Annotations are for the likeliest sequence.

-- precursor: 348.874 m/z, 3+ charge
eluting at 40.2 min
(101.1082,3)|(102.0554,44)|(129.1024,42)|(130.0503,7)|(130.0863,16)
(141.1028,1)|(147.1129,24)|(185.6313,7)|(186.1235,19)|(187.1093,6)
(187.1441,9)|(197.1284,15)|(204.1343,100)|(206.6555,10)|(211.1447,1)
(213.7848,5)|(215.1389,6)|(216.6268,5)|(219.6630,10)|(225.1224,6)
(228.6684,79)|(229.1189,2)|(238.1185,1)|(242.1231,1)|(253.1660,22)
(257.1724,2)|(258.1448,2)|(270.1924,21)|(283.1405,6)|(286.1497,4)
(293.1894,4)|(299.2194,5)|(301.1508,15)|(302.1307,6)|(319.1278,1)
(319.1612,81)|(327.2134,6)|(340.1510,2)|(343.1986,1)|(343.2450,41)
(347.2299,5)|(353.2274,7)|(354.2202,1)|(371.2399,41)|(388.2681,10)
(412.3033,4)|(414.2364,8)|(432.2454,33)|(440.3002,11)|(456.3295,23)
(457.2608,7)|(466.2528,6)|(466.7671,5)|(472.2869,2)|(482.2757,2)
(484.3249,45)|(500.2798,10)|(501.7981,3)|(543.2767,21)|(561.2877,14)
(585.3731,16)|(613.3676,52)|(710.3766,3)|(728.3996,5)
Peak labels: 204.1343 is y2, 319.1612 is y3, 613.3676 is b5, 484.3249 is b4, 102.0554 is imm. E, 129.1024 is y1-H2O, 343.2450 is a3, 371.2399 is b3, 432.2454 is y4, 147.1129 is y1, 456.3295 is a4, 253.1660 is b2-NH3, 270.1924 is b2, 543.2767 is y5-H2O, 186.1235 is b3(2+), 585.3731 is a5, 130.0863 is y1-NH3, 301.1508 is y3-H2O, 197.1284 is int(TI-H2O), 561.2877 is y5, 500.2798 is int(RTIE), 187.1441 is int(TI-CO), 414.2364 is y4-H2O, 457.2608 is y8-H2O(2+), 353.2274 is b3-H2O, 187.1093 is y2-NH3, 215.1389 is int(TI), 216.6268 is y4(2+), 101.1082 is imm. K, 229.1189 is int(LD), 343.1986 is precursor-NH3(3+)
Assignment: IRTIELDGK - secure, 99%
Modifications: none | Calculated monoisotopic mass: 1043.5975 Da | Bonds covered: 7 of 8 | Residues the ladder does not order: I1-R2

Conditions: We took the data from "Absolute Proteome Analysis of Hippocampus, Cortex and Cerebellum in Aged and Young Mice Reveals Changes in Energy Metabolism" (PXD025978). The sample under study is from Mus musculus. Recorded for this sample: strain: C57BL/10J; extract: SDS lysate, MED FASP LysC and trypsin digest. Digestion: trypsin. Instrument = Q Exactive HF; fragmentation = HCD.